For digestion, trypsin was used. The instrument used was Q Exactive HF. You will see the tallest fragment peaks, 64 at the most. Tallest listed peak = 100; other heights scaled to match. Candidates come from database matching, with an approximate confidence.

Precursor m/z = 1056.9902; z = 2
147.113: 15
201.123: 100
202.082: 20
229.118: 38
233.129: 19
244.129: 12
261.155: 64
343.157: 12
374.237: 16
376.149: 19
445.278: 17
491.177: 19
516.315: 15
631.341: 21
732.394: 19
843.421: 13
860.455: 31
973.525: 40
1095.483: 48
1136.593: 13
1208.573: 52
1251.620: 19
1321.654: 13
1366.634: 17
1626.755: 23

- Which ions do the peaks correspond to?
  y1 (147.113), y2 (261.155), y3 (374.237), y4 (445.278), y5 (516.315), y6 (631.341), y7 (732.394), y8 (860.455), y9 (973.525), y10 (1136.593), y11 (1251.620), y12 (1366.634), y14 (1626.755), b2 (229.118), b3 (343.157), y2-NH3 (244.129), y8-NH3 (843.421), a2 (201.123), int. NS (202.082), int. PYD (376.149), int. PYDD (491.177)

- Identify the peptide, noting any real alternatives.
  DINSGPYDDYLQTDAAINK
Reliability: near certain, 99%
Competing matches: none in contention

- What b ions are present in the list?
  b2 and b3.

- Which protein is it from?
  Probable periplasmic serine endoprotease DegP-like (SAMN04488557_2653, A0A1I7NPR8, Hyphomicrobium facile), residues 201 to 219 (shared; other genes: 1).